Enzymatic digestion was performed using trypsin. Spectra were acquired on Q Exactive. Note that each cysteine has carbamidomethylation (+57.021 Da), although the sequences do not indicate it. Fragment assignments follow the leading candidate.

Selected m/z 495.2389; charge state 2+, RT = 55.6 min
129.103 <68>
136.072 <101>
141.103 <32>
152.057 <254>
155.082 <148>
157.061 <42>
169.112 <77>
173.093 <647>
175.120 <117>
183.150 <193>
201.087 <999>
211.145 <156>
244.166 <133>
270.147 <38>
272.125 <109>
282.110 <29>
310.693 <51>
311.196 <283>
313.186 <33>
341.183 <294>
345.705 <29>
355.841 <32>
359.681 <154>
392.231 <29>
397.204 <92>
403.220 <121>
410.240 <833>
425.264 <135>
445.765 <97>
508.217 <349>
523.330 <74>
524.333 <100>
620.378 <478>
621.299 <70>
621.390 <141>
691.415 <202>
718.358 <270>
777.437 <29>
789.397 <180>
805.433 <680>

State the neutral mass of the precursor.
988.463 Da, which is the difference m/z − 1.00728 multiplied by 2.

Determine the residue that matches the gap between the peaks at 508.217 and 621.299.
The residue mass of leucine or isoleucine (L/I) is 113.084, which matches the gap of 113.082.

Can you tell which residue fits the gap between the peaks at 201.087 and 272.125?
A difference of 71.038 is observed; it matches alanine (A), residue mass 71.037.

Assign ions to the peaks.
244.166: y2; 508.217: y4; 621.299: y5; 718.358: y6; 359.681: y6²⁺; 789.397: y7; 201.087: b2; 272.125: b3; 129.103: y1-H2O; 313.186: y3-H3PO4; 410.240: y4-H3PO4; 523.330: y5-H3PO4; 620.378: y6-H3PO4; 310.693: y6-H3PO4²⁺; 691.415: y7-H3PO4; 173.093: a2; 183.150: PL-CO internal; 211.145: PL internal

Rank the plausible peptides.
AEAPLPS(+79.97)PK
Match probability: 99%

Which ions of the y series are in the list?
y2, y4, y5, y6 and y7.

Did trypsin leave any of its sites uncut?
Zero.